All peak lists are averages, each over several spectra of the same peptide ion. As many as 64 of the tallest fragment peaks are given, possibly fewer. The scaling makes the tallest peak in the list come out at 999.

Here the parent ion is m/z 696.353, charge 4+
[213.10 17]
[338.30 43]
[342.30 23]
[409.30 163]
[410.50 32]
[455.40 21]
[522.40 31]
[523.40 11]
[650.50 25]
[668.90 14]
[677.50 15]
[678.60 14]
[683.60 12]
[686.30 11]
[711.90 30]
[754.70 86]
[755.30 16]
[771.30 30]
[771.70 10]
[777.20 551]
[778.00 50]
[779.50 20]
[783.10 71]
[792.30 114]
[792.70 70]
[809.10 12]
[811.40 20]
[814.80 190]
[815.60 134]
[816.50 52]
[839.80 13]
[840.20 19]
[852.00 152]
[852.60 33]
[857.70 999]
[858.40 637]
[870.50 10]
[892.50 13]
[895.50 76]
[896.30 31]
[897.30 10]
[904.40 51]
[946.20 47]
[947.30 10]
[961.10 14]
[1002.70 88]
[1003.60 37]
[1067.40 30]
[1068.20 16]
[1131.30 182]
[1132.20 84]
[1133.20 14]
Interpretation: VLEIPDRDSEEELEHVIEQIAYR (99%)
Modifications: none | Chemical formula: C121H192N32O43 | Monoisotopic mass: 2781.3821 Da | Backbone bonds with an ion: 10 of 22 | From protein: Band 3 anion transport protein (Slc4a1, P23562)
What each peak is: {"338.30": "y2", "409.30": "y3", "522.40": "y4", "650.50": "y5", "779.50": "y6", "777.20": "y19+++", "857.70": "y21+++", "895.50": "y22+++", "342.30": "b3", "455.40": "b4", "946.20": "b16++", "1002.70": "b17++", "1067.40": "b18++", "1131.30": "b19++", "792.30": "b20+++", "754.70": "b19+++ or b13-H2O++", "814.80": "y20+++ or y13++", "523.40": "y4 iso1"}

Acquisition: The specimen is from Rattus norvegicus. The spectra were recorded with CID fragmentation. The fragment scans are low resolution (about ±0.5 m/z).